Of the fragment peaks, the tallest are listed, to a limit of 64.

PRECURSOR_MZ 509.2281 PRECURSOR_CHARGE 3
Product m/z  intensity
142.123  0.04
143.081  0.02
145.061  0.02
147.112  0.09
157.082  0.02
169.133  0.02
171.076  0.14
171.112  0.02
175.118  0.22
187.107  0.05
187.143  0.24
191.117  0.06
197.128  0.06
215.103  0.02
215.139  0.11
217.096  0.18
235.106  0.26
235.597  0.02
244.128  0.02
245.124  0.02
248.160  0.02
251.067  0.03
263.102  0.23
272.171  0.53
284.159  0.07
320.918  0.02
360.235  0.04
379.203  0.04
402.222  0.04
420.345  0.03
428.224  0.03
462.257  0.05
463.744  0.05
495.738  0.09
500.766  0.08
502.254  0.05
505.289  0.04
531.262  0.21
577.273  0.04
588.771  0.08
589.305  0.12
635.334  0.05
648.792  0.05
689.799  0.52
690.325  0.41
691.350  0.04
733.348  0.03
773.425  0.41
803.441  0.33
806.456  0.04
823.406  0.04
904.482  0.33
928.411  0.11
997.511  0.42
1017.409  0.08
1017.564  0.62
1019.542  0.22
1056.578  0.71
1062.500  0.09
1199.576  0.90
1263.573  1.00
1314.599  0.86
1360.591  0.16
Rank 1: FDSDAASQRM[+15.9949]EPR [99%]
PTMs: oxidation on M10; Calculated mass: 1524.6627 Da; Error: -0.2 ppm; Intensity explained: 51%; Bonds covered: 7 of 12; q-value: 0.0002; Source protein: HLA class I histocompatibility antigen, A alpha chain (HLA-A, P04439)
Fragment assignments: 175.118 (y1), 235.106 (a2), 263.102 (b2), 272.171 (y2), 463.744 (y8-CH4SO++), 495.738 (y8++), 531.262 (y9++), 588.771 (y10++), 689.799 (y12++), 997.511 (y9-CH4SO), 1199.576 (y11-CH4SO), 1263.573 (y11), 1314.599 (y12-CH4SO), 1360.591 (y12-H2O)

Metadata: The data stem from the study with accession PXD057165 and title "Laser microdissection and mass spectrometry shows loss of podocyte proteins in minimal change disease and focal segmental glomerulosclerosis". The sample analysed here came from Homo sapiens. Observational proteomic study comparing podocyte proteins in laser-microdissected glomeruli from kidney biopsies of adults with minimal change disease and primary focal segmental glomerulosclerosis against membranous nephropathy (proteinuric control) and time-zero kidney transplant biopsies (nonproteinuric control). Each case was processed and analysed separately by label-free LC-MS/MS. The sample: material: kidney glomeruli (laser-microdissected, FFPE biopsy); clinical group: membranous nephropathy. Protein cleavage by trypsin. The measurements were made on Q Exactive.